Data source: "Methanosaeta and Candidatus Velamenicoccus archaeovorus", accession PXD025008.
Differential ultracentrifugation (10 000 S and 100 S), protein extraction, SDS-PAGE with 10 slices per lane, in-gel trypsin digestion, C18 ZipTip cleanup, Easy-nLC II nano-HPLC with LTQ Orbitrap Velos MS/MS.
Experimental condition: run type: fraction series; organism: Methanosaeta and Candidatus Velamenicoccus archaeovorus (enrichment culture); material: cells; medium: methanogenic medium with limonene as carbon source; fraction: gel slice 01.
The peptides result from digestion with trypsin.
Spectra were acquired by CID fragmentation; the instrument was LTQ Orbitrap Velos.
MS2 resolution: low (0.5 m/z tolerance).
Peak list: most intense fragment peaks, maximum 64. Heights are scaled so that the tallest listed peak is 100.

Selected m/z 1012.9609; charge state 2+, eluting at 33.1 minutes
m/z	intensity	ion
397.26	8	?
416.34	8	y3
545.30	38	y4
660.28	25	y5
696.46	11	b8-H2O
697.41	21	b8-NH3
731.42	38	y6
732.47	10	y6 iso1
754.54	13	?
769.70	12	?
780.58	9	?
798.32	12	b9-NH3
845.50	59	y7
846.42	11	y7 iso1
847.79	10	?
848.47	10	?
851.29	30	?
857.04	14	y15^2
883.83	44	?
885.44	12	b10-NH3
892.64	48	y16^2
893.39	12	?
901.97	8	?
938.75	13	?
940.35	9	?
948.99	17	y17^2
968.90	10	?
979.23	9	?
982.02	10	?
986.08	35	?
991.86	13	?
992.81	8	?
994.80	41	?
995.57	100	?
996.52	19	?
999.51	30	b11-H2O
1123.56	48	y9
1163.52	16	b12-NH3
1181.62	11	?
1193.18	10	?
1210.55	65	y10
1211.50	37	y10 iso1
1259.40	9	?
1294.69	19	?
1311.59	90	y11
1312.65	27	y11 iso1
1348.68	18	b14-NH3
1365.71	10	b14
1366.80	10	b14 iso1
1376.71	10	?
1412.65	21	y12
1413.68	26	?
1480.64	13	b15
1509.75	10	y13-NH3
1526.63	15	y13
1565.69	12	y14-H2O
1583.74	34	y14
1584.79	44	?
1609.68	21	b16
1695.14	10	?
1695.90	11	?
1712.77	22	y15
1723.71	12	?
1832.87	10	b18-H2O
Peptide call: GAIAEGNTTSDYNADEIQR - 99%
Formula: C82H129N25O35 | Calculated mass: 2023.9083 Da | Precursor error: -0.5 ppm | Cleavages seen: 14 of 18 | Stretches of unproven order: G1-A2, D11-Y12, I17-R19